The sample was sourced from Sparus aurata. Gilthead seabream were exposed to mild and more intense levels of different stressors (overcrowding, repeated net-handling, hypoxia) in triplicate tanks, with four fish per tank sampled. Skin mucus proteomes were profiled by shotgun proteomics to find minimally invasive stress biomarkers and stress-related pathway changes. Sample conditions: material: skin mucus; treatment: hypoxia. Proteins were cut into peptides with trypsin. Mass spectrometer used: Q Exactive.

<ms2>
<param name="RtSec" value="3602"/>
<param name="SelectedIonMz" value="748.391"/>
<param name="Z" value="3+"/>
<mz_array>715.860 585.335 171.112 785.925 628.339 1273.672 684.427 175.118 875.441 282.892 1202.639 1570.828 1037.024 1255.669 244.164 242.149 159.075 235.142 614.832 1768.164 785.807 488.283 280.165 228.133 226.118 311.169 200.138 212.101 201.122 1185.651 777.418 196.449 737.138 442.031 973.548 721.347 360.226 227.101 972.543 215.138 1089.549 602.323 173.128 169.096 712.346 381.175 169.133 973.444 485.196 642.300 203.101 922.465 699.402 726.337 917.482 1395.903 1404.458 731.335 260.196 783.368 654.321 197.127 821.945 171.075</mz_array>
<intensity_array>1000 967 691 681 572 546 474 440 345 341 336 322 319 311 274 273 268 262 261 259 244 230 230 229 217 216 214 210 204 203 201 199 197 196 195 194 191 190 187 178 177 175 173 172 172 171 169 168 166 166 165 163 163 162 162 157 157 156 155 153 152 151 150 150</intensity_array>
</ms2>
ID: AVGTADSAPTVATESTAKPPPFK [0.90]
Theoretical neutral mass: 2242.1481 Da; Intensity explained: 38%; Cleavages seen: 9 of 22; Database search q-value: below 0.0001; Species: Sparus aurata; Order not shown by the fragments: A1-V2, T4-A5, D6-A8, P9-V11, T13-E14, S15-K18, P20-K23
Peak labels: 488.283 y4; 585.335 y5; 972.543 y9; 1202.639 y11; 1273.672 y12; 1570.828 y15; 785.925 y15 2+; 922.465 y18 2+; 1037.024 y21 2+; 171.112 b2; 228.133 b3; 1255.669 y12-H2O; 628.339 y12-H2O 2+; 777.418 y15-NH3 2+; 311.169 b4-H2O; 200.138 a3; 973.548 y9 isotope